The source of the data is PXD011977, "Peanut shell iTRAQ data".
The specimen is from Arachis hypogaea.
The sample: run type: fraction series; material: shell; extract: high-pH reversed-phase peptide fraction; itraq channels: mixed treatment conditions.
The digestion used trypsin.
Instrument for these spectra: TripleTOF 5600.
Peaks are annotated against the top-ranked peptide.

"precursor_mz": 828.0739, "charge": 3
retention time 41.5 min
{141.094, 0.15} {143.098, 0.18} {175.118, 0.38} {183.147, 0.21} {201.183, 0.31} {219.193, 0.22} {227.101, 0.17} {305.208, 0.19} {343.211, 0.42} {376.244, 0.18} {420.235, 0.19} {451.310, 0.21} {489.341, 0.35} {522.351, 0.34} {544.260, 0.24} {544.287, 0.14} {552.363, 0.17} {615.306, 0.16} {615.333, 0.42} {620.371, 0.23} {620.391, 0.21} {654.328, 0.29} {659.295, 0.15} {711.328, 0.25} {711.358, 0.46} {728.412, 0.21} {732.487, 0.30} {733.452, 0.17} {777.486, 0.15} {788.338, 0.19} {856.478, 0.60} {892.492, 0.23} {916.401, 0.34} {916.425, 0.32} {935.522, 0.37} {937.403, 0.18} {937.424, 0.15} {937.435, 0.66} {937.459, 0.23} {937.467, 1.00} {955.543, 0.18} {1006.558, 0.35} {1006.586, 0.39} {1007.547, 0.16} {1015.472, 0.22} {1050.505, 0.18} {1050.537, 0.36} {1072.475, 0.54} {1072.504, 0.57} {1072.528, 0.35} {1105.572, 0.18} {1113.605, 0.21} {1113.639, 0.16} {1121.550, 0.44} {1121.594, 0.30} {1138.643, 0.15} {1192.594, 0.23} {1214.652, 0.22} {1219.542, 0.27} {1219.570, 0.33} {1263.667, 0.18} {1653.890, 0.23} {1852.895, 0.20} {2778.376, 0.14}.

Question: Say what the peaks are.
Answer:
175.118  y(1)
544.260  y(4)
659.295  y(5)
788.338  y(6)
916.401  y(7)
1015.472  y(8)
1072.475  y(9)
1219.542  y(10)
654.328  b(3)
711.358  b(4)
937.435  b(6)
1050.537  b(7)
1121.550  b(8)
1192.594  b(9)

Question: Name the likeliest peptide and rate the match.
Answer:
#1 [iTRAQ8plex]-SMMGPELAAAFGVQEDTMHR (confident, 99%)
Probable co-eluting peptide: [iTRAQ8plex]-AIMISDAMETGTVQINSAPAR (3+, m/z 827.44): y(3) 343.211, b(3) 620.371, b(6) 935.522, b(7) 1006.558, y(11) 1113.605, y(12) 1214.652